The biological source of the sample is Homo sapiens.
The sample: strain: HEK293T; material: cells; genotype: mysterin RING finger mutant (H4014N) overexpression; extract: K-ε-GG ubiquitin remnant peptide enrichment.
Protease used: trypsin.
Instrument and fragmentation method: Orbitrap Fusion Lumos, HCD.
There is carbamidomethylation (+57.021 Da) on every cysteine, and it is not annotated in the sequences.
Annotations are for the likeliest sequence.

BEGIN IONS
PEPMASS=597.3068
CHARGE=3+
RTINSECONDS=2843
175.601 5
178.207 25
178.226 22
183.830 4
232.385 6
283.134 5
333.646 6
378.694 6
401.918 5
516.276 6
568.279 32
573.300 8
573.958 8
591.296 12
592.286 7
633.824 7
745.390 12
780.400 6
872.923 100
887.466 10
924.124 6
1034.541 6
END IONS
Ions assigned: b5++ = 378.694, prec-H2O+++ = 591.296, y6 = 745.390, y8 = 887.466, y9 = 1034.541
Suggested sequence: K(+114.04)NYVHFAATQVQNR (60%)